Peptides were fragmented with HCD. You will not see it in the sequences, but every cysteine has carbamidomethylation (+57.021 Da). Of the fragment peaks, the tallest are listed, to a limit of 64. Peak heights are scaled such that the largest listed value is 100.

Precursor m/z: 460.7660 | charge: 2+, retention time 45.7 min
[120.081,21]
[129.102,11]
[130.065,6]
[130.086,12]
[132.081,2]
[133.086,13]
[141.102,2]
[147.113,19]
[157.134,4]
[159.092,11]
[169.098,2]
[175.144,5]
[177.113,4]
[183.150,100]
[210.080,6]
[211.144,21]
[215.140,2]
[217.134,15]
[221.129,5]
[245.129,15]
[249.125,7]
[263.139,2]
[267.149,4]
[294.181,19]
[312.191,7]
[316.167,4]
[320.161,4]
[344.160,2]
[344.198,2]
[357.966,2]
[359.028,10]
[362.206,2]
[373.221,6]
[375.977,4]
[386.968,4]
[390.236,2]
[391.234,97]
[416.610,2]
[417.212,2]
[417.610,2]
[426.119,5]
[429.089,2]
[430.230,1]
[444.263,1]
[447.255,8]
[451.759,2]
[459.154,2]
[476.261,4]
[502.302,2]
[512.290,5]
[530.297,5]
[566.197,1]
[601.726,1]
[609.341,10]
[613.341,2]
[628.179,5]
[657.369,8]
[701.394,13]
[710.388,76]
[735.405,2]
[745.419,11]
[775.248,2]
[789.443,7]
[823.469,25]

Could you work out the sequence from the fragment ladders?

The 2+ precursor ion, m/z 460.7660, has neutral mass 919.517 Da.

y series from the C-terminal end, starting value H2O + H+ (19.018):
y1 147.113: +128.095 = K
y2 294.181: +147.068 = F
y3 391.234: +97.053 = P
y5 609.341: +218.107 = possibly A + F (order not shown)
y6 710.388: +101.047 = T
y7 823.469: +113.081 = L/I
Last y ion to whole peptide (MH+): 97.06 = P

Start at 1.007 (a proton) and follow the b series from the N-terminus:
b2 211.144: +210.137 = possibly L/I + P (order not shown)
b3 312.191: +101.047 = T
b5 530.297: +218.106 = possibly A + F (order not shown)
Remaining mass between the last b ion and MH+ - H2O: 372.22 = an unread stretch

Together the steps give PLT<218.106>PFK, with each open stretch written as its mass. L is written for L/I.

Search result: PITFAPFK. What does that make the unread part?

Gap 218.106 -> FA (218.106)
Its calculated mass is 919.517 Da, and the precursor gives 919.517.

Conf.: firm, 99%
Peak assignments:
120.081: imm. F
129.102: y1-18
130.086: y1-17
141.102: int AP-28
147.113: y1
169.098: int AP
183.150: a2
211.144: b2
215.140: int IT
217.134: int PF-28
221.129: int TF-28
245.129: int PF
249.125: int TF
294.181: y2
312.191: b3
316.167: int FAP
320.161: int TFA
344.198: int ITF-18
362.206: int ITF
373.221: y3-18
391.234: y3
417.212: int TFAP
444.263: y4-18
451.759: precursor-18^2
502.302: a5
512.290: b5-18
530.297: b5
609.341: y5
710.388: y6
823.469: y7